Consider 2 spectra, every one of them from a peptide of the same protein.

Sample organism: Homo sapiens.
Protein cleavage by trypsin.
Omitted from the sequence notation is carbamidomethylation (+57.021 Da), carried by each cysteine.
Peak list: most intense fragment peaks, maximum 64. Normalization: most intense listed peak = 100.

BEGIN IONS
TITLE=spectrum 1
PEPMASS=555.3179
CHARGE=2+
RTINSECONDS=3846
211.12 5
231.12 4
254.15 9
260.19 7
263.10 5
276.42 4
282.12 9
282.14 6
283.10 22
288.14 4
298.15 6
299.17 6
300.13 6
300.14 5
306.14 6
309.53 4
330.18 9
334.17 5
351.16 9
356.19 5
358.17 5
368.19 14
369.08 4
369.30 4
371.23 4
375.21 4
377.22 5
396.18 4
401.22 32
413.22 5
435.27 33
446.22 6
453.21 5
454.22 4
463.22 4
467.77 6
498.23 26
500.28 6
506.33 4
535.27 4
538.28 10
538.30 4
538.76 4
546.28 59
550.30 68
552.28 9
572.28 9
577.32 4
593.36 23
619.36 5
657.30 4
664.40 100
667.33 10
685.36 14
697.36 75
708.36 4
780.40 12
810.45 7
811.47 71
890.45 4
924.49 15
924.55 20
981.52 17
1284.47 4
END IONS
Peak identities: 260.19 y2 +LK; 506.33 y4 +FV; 593.36 y5 +S; 664.40 y6 +A; 811.47 y7 +F; 924.55 y8 +L; 299.17 b3 +ANL; 282.14 b3-NH3; 306.14 internal-FAS; 453.21 internal-FASF
Peptide candidates:
* ANLFASFVLK (prob. 99%)

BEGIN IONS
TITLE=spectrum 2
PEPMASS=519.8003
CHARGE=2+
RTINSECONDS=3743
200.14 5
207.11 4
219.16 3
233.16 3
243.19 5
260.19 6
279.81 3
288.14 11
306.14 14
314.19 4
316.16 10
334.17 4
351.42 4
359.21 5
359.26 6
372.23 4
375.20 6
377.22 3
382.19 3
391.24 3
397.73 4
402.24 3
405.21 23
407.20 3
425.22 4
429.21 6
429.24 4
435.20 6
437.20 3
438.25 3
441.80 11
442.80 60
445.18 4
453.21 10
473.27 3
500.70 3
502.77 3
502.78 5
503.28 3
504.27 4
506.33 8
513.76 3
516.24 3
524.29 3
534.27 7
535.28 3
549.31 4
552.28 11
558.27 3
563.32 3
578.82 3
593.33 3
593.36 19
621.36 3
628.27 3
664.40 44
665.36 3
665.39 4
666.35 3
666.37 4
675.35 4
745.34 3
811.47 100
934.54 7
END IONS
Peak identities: 260.19 y2 +LK; 359.26 y3 +V; 506.33 y4 +F; 593.36 y5 +S; 664.40 y6 +A; 811.47 y7 +F; 375.20 b3 +NLF; 429.21 b4-NH3; 516.24 b5-NH3; 200.14 a2; 306.14 internal-FAS; 316.16 internal-SFV-H2O; 334.17 internal-SFV; 405.21 internal-ASFV
Peptide candidates:
* NLFASFVLK (prob. 99%)

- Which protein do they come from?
  Glucagon receptor (GCGR, P47871).

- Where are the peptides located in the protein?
  ANLFASFVLK (178-187), NLFASFVLK (179-187).

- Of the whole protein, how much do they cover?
  Of the 477 residues in the protein, the peptides cover 10, or 2%.